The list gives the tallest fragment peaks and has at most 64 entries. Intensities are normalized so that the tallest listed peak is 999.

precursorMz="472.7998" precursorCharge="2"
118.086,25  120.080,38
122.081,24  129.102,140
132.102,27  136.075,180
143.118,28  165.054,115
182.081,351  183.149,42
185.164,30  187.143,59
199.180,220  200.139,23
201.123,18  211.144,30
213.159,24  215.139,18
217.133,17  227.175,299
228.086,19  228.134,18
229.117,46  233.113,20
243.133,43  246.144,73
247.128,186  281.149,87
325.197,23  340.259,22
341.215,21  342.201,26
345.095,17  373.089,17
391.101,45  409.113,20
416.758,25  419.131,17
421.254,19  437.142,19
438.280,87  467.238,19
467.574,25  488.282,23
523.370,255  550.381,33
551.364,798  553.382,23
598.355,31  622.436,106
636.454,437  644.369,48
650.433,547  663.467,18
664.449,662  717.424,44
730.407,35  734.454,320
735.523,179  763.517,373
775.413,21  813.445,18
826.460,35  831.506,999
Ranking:
1. LPARIIVY (high)
Mods: none
Formula: C46H77N11O10
Calculated mass: 943.5855 Da
Cleavages seen: 6 of 7
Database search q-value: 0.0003
From protein: Piwi-like protein 4 (PIWIL4, Q7Z3Z4)
Residues: 684-691
Order not shown by the fragments: A3-R4
What each peak is:
- 136.075: imm. Y
- 182.081: y(1)
- 183.149: a(2)
- 185.164: internal IV-CO
- 199.180: internal II-CO
- 211.144: b(2)
- 213.159: internal IV
- 227.175: internal II
- 281.149: y(2)
- 325.197: internal PAR
- 421.254: b(4)-NH3
- 438.280: b(4)
- 523.370: a(5)
- 551.364: b(5)
- 636.454: a(6)
- 650.433: internal PARIIV
- 664.449: b(6)
- 717.424: y(6)-NH3
- 734.454: y(6)
- 735.523: a(7)
- 763.517: b(7)
- 831.506: y(7)

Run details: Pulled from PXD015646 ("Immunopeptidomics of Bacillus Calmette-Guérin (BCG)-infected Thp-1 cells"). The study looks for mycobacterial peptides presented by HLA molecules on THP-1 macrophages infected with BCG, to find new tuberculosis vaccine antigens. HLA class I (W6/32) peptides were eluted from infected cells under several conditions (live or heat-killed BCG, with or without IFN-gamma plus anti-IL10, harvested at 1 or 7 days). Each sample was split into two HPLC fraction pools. The sample: organism: Homo sapiens infected with Mycobacterium bovis BCG; strain: THP-1; material: macrophage-like cells (PMA-differentiated); treatment: infection with BCG-GFP; extract: HLA class I-bound peptides (W6/32 immunoprecipitation); fraction: pooled odd HPLC fractions. The peptides were measured without protease digestion. Analysis was carried out on Orbitrap Fusion Lumos.